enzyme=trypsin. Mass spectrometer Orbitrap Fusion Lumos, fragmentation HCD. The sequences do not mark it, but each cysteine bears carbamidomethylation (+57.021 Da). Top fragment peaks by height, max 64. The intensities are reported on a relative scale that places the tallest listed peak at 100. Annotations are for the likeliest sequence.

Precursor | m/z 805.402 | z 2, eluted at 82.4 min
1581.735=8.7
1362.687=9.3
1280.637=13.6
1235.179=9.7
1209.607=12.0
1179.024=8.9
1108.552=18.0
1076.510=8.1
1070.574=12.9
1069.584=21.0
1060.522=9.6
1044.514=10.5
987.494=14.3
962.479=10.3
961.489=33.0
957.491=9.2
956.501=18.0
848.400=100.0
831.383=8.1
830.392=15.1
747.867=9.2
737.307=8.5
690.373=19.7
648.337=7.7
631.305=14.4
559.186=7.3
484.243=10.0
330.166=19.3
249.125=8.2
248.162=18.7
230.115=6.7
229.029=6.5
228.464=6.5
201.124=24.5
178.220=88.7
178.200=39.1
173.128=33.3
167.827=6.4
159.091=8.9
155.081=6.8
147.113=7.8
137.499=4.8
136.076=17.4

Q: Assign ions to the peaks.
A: y1 at 147.113, y8 at 848.400, y9 at 961.489, y10 at 1108.552, y11 at 1209.607, y12 at 1280.637, b2 at 201.124, b3 at 330.166, y8-18 at 830.392, b5-18 at 484.243, b6-18 at 631.305, a2 at 173.128, int TF at 249.125

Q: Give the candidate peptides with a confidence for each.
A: SLEATFIPTTEDTGK
Conf.: 0.99

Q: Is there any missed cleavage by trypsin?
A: None present.

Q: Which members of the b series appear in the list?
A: b2 and b3.

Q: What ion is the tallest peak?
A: The signal at m/z 848.400 is annotated y8: the last 8 residues (PTTEDTGK), charge 1+.

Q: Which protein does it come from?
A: Vascular cell adhesion protein 1 (VCAM1, F6W7X9), residues 465 to 479.